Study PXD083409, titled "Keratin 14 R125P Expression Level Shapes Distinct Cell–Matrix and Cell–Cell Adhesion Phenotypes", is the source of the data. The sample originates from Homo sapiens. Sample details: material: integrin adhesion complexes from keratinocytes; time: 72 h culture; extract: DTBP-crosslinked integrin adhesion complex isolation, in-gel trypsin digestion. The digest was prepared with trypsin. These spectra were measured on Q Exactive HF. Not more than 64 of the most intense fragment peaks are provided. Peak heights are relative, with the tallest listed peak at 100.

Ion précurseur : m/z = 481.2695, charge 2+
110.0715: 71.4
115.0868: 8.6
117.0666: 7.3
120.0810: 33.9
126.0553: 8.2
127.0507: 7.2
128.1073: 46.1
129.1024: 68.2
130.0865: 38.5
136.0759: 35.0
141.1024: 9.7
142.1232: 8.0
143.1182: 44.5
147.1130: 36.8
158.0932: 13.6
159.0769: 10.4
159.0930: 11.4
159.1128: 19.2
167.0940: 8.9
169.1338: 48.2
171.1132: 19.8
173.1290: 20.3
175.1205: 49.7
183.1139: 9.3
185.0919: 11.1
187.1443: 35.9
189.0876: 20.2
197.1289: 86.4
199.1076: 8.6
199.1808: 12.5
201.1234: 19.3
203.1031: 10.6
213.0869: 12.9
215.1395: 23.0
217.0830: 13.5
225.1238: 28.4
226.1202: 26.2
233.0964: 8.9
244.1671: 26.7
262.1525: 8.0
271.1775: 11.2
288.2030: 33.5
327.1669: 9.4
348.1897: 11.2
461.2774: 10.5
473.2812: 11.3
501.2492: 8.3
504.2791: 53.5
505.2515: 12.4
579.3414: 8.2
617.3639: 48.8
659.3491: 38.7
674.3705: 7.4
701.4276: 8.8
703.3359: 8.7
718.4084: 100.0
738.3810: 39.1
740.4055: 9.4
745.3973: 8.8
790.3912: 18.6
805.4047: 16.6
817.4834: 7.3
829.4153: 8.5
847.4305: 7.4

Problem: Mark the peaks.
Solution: a2 (117.07) | b2-H2O (127.05) | y1-NH3 (158.09) | y1 (175.12) | b3-H2O (226.12) | y2-NH3 (271.18) | y2 (288.20) | b4-H2O (327.17) | y4 (504.28) | y5 (617.36) | y6 (718.41) | y7 (817.48)

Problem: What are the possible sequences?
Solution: GSVTLSEIR (0.99)

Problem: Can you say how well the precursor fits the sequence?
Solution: The theoretical value, m/z 481.2693, yields a relative error of +0.5 ppm.

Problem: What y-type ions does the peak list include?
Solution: y1, y2, y4, y5, y6 and y7.

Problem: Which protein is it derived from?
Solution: Anillin (ANLN, Q9NQW6), residues 802 to 810.

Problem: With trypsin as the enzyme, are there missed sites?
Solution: It has none.